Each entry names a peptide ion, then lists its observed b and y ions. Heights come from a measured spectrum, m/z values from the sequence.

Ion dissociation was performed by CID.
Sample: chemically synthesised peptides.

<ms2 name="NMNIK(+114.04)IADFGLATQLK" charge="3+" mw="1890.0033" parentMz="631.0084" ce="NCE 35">
<mz_values>245.155 246.091 260.197 337.216 358.181 360.134 365.727 388.255 439.261 450.242 473.218 489.303 496.774 507.755 532.293 560.340 581.290 588.835 609.800 666.342 673.424 701.861 709.904 715.356 730.446 752.385 766.446 816.414 823.467 828.440 872.956 877.514 888.987 899.477 992.541 1014.504 1063.578 1161.572 1176.662 1218.594</mz_values>
<intensity_values>3.0 12.0 13.0 2.0 11.0 85.0 4.0 17.0 15.0 9.0 35.0 65.0 9.0 13.0 15.0 100.0 53.0 31.0 47.0 43.0 34.0 37.0 42.0 21.0 68.0 32.0 69.0 45.0 68.0 15.0 41.0 21.0 31.0 9.0 16.0 11.0 6.0 3.0 2.0 5.0</intensity_values>
<assignment>"y4^2" "b2" "y2" "y6^2" "b5^2" "b3" "y7^2" "y3" "y8^2" "b7^2" "b4" "y4" "y9^2" "b8^2" "y10^2" "y5" "b9^2" "y11^2" "b10^2" "b11^2" "y6" "b12^2" "y12^2" "b5" "y7" "b13^2" "y13^2" "b14^2" "y14^2" "b6" "b15^2" "y8" "y15^2" "b7" "y9" "b8" "y10" "b9" "y11" "b10"</assignment>
</ms2>

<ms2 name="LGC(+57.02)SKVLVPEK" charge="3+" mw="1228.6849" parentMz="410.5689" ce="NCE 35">
<mz_values>147.113 171.113 187.108 236.642 273.639 276.155 293.184 323.173 331.143 342.718 373.208 379.715 418.175 429.249 450.282 472.277 530.297 542.297 546.270 558.808 585.361 645.339 684.429 758.423 857.491</mz_values>
<intensity_values>3.0 7.0 5.0 2.0 1.0 3.0 3.0 9.0 5.0 8.0 79.0 9.0 2.0 8.0 11.0 28.0 45.0 2.0 11.0 100.0 20.0 12.0 4.0 12.0 6.0</intensity_values>
<assignment>"y1" "b2" "y3^2" "y4^2" "b5^2" "y2" "y5^2" "b6^2" "b3" "y6^2" "y3" "b7^2" "b4" "b8^2" "y8^2" "y4" "y9^2" "b10^2" "b5" "y10^2" "y5" "b6" "y6" "b7" "b8"</assignment>
</ms2>

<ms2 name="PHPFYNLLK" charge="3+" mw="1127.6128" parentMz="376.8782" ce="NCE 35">
<mz_values>130.602 147.113 166.589 187.144 235.119 240.124 244.166 260.197 321.655 325.697 332.172 399.231 435.219 447.758 479.240 487.324 491.761 516.287 642.303 650.387 756.346 797.456 869.430</mz_values>
<intensity_values>11.0 23.0 6.0 4.0 98.0 14.0 9.0 32.0 15.0 15.0 18.0 2.0 33.0 97.0 86.0 100.0 4.0 3.0 20.0 45.0 15.0 1.0 7.0</intensity_values>
<assignment>"y2^2" "y1" "b3^2" "y3^2" "b2" "b4^2" "y4^2" "y2" "b5^2" "y5^2" "b3" "y6^2" "b7^2" "y7^2" "b4" "y4" "b8^2" "y8^2" "b5" "y5" "b6" "y6" "b7"</assignment>
</ms2>

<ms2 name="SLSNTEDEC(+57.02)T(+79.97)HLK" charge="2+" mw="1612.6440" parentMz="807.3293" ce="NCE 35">
<mz_values>260.197 288.155 397.256 402.198 434.175 491.689 503.246 556.210 578.270 606.734 632.289 663.755 677.734 707.271 738.300 747.316 763.813 867.343 876.358 982.370 1036.389 1111.413 1212.460 1326.503 1354.462 1413.535 1467.546</mz_values>
<intensity_values>3.0 4.0 7.0 2.0 1.0 1.0 7.0 3.0 5.0 9.0 6.0 25.0 4.0 100.0 14.0 13.0 9.0 12.0 2.0 40.0 2.0 12.0 13.0 3.0 2.0 6.0 10.0</intensity_values>
<assignment>"y2" "b3" "y3" "b4" "y6^2" "y7^2" "b5" "y8^2" "y4" "y9^2" "b6" "y10^2" "b11^2" "y11^2" "y5" "b7" "y12^2" "y6" "b8" "y7" "b9" "y8" "y9" "y10" "b11" "y11" "b12"</assignment>
</ms2>